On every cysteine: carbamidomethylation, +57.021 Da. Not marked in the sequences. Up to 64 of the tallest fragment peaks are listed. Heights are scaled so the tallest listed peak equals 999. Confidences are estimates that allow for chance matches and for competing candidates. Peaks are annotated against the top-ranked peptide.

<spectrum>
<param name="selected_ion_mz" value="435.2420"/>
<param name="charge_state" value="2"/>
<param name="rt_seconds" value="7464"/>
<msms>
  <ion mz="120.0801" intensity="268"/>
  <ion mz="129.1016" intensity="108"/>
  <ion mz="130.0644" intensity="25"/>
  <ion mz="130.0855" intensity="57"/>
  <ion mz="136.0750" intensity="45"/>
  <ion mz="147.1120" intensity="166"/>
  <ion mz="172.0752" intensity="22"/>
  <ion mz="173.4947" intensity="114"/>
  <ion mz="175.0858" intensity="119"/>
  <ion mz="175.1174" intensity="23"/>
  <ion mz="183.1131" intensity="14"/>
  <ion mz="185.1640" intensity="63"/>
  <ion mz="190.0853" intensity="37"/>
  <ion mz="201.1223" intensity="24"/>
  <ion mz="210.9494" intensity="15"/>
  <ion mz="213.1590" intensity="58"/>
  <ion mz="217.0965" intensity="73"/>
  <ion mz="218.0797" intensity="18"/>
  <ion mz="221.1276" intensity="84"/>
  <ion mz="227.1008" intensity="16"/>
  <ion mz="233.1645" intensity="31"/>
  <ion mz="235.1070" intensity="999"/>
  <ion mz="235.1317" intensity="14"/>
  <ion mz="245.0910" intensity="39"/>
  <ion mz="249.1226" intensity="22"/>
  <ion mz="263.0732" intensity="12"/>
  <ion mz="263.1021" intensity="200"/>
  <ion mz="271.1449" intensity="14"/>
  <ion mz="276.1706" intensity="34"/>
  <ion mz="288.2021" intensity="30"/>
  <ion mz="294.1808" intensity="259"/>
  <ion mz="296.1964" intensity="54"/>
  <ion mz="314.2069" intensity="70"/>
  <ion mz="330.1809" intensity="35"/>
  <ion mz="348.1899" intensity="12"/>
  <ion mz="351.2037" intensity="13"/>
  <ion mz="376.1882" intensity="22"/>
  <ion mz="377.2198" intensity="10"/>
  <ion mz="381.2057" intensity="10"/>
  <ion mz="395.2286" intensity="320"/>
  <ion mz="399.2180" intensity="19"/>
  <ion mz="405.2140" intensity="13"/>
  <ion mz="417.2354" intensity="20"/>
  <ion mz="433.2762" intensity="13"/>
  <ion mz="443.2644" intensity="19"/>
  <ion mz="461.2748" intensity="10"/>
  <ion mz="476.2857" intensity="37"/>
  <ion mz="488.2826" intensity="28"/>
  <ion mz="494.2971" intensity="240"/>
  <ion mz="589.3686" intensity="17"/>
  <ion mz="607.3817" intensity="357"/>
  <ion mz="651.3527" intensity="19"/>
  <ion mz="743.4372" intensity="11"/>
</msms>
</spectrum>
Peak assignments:
147.1120 → y1 +K
294.1808 → y2 +F
395.2286 → y3 +T
494.2971 → y4 +V
607.3817 → y5 +L
263.1021 → b2 +DF
376.1882 → b3 +L
129.1016 → y1-H2O
130.0855 → y1-NH3
276.1706 → y2-H2O
377.2198 → y3-H2O
476.2857 → y4-H2O
589.3686 → y5-H2O
245.0910 → b2-H2O
235.1070 → a2
348.1899 → a3
183.1131 → internal-VT-H2O
185.1640 → internal-LV-CO
201.1223 → internal-VT
213.1590 → internal-LV
221.1276 → internal-TF-CO
249.1226 → internal-TF
296.1964 → internal-LVT-H2O
314.2069 → internal-LVT
461.2748 → internal-FLVT
120.0801 → immonium F
What it could be:
1. DFLVTFK 0.99
Modifications: none; Elemental formula: C43H64N8O11; Theoretical neutral mass: 868.4695 Da; Intensity explained: 81%; Bonds covered: 5 of 6; From protein: Receptor-type tyrosine-protein phosphatase epsilon (Ptpre, P49446); Taxon: Mus musculus

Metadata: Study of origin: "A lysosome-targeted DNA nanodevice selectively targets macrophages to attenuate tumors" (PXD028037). The sample is from Mus musculus. Proteins were proteolysed with trypsin. Instrument: Orbitrap Fusion Lumos; fragmentation: HCD.